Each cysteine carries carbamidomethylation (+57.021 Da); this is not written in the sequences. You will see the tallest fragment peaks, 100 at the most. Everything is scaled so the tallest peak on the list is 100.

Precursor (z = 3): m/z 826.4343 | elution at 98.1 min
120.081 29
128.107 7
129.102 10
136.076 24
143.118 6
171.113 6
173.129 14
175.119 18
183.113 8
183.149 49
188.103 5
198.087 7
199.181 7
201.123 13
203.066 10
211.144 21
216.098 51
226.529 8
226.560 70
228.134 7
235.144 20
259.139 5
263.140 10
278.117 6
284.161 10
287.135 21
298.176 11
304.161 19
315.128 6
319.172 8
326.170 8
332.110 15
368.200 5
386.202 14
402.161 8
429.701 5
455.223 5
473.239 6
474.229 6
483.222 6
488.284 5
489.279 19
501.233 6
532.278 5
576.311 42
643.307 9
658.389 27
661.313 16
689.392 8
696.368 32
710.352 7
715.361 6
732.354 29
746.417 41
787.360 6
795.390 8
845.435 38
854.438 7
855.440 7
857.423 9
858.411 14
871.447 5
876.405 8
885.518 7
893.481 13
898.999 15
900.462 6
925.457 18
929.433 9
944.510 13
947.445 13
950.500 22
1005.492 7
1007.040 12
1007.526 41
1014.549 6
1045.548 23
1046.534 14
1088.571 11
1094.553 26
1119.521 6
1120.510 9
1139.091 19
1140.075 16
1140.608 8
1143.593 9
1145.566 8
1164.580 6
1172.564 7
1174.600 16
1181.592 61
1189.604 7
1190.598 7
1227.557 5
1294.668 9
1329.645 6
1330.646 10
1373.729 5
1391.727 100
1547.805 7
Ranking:
- VTTYTDVRVEAVEENLGILAER	99%
Modifications: none
Formula: C107H177N29O38
Mass error: +0.1 ppm
Bonds covered: 14 of 21
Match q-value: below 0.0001
From protein: S-layer protein (Ferpe_1923, H9UEM9)
Organism: Fervidobacterium pennivorans
Measured neutral mass: 2476.281 Da
Order taken from the database: T5-D6, V7-E10, A11-V12, N15-L16, G17-I18
Peaks accounted for: 175.119 is y1; 304.161 is y2; 188.103 is y3++; 488.284 is y4; 658.389 is y6; 885.518 is y8; 1014.549 is y9; 1143.593 is y10; 898.999 is y16++; 1007.040 is y18++; 1088.571 is y19++; 1139.091 is y20++; 1189.604 is y21++; 201.123 is b2; 1164.580 is b10; 287.135 is y2-NH3; 183.113 is b2-H2O; 284.161 is b3-H2O; 173.129 is a2; 136.076 is imm Y

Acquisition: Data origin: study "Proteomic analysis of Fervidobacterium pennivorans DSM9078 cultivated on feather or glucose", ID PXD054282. The biological material was derived from Fervidobacterium pennivorans DSM 9078. Recorded for this sample: strain: DSM 9078; genome: CP003260. Enzyme used for proteolysis: trypsin. Spectrometer: Orbitrap Exploris 480.